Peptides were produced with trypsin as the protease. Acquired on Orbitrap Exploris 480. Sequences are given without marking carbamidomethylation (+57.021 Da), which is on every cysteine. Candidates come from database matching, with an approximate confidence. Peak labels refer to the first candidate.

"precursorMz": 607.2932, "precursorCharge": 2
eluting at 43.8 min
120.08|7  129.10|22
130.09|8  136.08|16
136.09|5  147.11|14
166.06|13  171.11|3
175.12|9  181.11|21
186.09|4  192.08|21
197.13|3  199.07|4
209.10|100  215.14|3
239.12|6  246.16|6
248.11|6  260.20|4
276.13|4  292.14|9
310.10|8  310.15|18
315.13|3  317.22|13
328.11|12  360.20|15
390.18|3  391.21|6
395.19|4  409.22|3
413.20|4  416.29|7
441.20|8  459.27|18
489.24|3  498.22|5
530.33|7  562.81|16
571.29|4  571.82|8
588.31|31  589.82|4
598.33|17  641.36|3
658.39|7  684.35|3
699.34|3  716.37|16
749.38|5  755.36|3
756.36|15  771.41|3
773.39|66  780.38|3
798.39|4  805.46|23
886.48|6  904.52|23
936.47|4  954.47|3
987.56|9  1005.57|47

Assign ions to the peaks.
175.12 -> y1; 246.16 -> y2; 360.20 -> y3; 459.27 -> y4; 588.31 -> y5; 716.37 -> y6; 773.39 -> y7; 886.48 -> y8; 199.07 -> b2; 328.11 -> b3; 441.20 -> b4; 498.22 -> b5; 699.34 -> y6-NH3; 756.36 -> y7-NH3; 310.10 -> b3-H2O; 413.20 -> a4; 315.13 -> int GQE

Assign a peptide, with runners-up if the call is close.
{"[Gln->pyro-Glu]-QSELGQEVNAR": "confident, 99%"}

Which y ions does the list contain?
y1, y2, y3, y4, y5, y6, y7 and y8.

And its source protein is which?
Apolipoprotein A-IV (A0A8C4E2Y0), residues 58 to 68; it is shared, with other genes numbering 1.